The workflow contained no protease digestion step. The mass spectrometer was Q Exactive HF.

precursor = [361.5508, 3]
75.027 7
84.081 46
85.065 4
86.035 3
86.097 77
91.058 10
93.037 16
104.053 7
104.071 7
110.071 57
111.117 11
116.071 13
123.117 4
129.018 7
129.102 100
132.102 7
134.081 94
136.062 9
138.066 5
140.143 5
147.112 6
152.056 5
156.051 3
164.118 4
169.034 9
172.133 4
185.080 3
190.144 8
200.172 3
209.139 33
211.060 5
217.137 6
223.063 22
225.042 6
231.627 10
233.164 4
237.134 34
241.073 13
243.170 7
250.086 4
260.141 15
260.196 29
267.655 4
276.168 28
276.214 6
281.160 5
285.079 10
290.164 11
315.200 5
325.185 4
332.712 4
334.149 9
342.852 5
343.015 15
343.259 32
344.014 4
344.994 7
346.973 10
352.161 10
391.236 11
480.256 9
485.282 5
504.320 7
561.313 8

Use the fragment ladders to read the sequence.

For the precursor at m/z 361.5508 in charge state 3+, the neutral mass is 1081.631 Da.

In the y series, reading runs from the C-terminus and begins at water plus a proton (19.018):
y1 132.102: +113.084 = L/I
y2 260.196: +128.094 = K
y3 391.236: +131.040 = M
y4 504.320: +113.084 = L/I
Delta (MH+ - last y): 578.32 = an open gap

The b ladder begins at 1.007 (a proton) and is read from the N-terminus:
b2 237.134: +236.127 = a gap that could be H + V
b3 352.161: +115.027 = D
b4 480.256: +128.095 = K

The complement of y 504.320 lies 99.07 from b 480.256: V

The steps fix <236.127>DKVLMKL, where a mass stands for residues that they leave open. Any L could be I.

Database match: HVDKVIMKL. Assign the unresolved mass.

The gap of 236.127 is HV, calculated 236.127.
Whole peptide: calculated 1081.632 Da, measured 1081.631.

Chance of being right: 99%
Marked peaks: y1 (132.102) | y2 (260.196) | y3 (391.236) | y4 (504.320) | b2 (237.134) | b3 (352.161) | b4 (480.256) | b5^2 (290.164) | y2-NH3 (243.170) | b3-H2O (334.149) | b4-H2O^2 (231.627) | b5-H2O (561.313) | b5-H2O^2 (281.160) | a2 (209.139) | Imm-K-NH3 (84.081) | Imm-L/I (86.097) | Imm-M (104.053) | Imm-H (110.071)